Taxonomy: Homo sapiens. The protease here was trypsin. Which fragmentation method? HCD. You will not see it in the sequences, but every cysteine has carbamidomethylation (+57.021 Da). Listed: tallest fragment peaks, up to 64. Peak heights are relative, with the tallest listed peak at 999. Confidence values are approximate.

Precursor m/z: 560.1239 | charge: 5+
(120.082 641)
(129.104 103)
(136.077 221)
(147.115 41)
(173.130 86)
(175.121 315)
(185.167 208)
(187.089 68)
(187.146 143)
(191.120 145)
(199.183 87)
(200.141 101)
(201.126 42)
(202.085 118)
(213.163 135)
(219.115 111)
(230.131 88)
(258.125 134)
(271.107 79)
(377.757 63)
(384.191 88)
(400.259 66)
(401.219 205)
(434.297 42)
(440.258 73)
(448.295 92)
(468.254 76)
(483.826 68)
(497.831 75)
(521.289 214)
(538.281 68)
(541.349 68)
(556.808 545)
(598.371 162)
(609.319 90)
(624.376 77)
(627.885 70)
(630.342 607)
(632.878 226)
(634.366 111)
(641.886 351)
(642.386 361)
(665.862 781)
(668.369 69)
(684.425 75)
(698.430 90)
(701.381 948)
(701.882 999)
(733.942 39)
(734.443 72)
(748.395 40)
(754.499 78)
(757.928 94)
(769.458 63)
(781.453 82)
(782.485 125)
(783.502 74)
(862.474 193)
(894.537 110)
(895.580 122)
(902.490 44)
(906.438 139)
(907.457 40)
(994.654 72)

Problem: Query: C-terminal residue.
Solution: R (arginine).

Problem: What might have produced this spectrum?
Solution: VLRKDGILVSNSLAAFAYIRAHPER (prob. 99%)

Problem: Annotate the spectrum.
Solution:
120.08: imm F
136.08: imm Y
173.13: int SL-CO
175.12: y1+
185.17: a2+
191.12: int AF-CO
201.13: int SL
202.09: int SN
213.16: b2+
219.12: int AF
384.19: y3-NH3+
401.22: y3+
448.30: b8++
497.83: b9++
521.29: y8++
538.28: y4+
541.35: b10++
556.81: y9++
598.37: b11++
609.32: y5+
630.34: y10++
632.88: b12-H2O++
641.89: b12++
642.39: b12++ iso1
665.86: y11++
698.43: b13++
701.38: y12++
701.88: y12++ iso1
733.94: b14++
748.40: y6-NH3+
757.93: y13++
769.46: b15++
895.58: b8+
994.65: b9+

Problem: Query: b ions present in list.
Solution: b2, b8, b9, b10, b11, b12, b13, b14 and b15.

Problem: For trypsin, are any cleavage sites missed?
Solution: 3 altogether: after R3, K4 and R20.